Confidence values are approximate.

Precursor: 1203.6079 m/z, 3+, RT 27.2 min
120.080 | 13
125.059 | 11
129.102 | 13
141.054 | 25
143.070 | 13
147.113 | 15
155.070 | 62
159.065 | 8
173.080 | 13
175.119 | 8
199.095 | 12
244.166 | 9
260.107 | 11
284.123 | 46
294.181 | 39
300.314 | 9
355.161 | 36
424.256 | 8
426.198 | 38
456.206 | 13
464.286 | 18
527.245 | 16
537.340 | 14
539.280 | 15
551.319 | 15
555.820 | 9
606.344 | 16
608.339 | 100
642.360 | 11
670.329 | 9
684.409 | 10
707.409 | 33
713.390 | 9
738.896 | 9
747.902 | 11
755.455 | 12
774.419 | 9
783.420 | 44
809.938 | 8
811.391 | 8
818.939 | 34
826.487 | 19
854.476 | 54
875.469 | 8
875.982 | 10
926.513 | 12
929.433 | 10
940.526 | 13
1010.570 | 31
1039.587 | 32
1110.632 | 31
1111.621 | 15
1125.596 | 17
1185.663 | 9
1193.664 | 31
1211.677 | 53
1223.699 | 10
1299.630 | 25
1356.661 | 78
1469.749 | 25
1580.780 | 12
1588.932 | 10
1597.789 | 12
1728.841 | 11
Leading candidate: LPVVQFAAGGVATPADAALMMQLGC[+71.0371]DGVFVGSGIFK
Chance of being right: 0.90
Other possibilities: none close
Mods: propionamide on C25
Elemental formula: C163H258N40O46S3
Calculated monoisotopic mass: 3607.8241 Da
Cleavages seen: 21 of 35
Precursor neutral mass: 3607.802 Da
Annotated peaks:
y6+ 608.339
y13+ 1356.661
y8+ 854.476
b13+ 1211.677
internal PAD 284.123
y2+ 294.181
internal PADAA 426.198
internal PADA 355.161
y7+ 707.409
b11+ 1039.587
b13-H2O+ 1193.664
y10+ 1010.570
b12+ 1110.632
y14+ 1469.749
y12+ 1299.630
b8+ 826.487
y4+ 464.286
y11+ 1125.596
internal PADAAL 539.280
y5+ 551.319
y1+ 147.113
b5+ 537.340
imm. F 120.080
b10+ 940.526
y1-H2O+ 129.102
y15-NH3+ 1580.780
y15+ 1597.789
internal MQ 260.107
internal PVVQFA 642.360
y16+ 1728.841
b6+ 684.409
internal PVVQ 424.256

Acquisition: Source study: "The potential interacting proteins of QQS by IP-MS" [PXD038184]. The sample material stems from Arabidopsis thaliana. Conditions of this sample: material: anthers; time: flower stage 12-15; extract: immunoprecipitate. The protein sample was treated with trypsin for digestion. Acquisition details: instrument LTQ, fragmentation HCD.